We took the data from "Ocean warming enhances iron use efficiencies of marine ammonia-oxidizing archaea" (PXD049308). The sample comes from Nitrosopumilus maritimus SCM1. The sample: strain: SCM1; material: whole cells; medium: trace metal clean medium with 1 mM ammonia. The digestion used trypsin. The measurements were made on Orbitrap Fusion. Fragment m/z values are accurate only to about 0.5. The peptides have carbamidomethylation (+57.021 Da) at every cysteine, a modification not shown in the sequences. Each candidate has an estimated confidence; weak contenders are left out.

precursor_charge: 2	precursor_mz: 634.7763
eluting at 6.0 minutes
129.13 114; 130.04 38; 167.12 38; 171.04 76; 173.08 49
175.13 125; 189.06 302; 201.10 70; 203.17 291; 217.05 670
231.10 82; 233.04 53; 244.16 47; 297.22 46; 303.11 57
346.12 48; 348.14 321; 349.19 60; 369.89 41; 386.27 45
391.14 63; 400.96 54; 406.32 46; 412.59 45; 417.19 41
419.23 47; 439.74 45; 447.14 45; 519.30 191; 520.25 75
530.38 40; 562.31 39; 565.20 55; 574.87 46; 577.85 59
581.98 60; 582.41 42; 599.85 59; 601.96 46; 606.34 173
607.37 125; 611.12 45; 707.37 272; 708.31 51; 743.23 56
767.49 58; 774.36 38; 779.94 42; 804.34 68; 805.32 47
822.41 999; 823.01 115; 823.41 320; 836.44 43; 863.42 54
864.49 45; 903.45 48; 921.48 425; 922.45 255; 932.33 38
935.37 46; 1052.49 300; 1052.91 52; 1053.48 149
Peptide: SEMVDTSQSER
Estimated probability: 0.99
PTMs: none | Precursor mass error: +2.4 ppm | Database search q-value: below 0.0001 | Protein match: HTH marR-type domain-containing protein (Nmar_1797, A9A3Z3) | Protein positions: 39-49 | Species: Nitrosopumilus maritimus | Order not shown by the fragments: S1-E2, S9-E10
Interpreted peaks:
- y1, 175.13
- a2, 189.06
- b2, 217.05
- b3, 348.14
- y3, 391.14
- a4, 419.23
- b4, 447.14
- y4, 519.30
- y4 M+1, 520.25
- b5, 562.31
- y5, 606.34
- y6, 707.37
- y6 M+1, 708.31
- y7-H2O, 804.34
- y7, 822.41
- y8-H2O, 903.45
- y8, 921.48
- y8 M+1, 922.45
- y9, 1052.49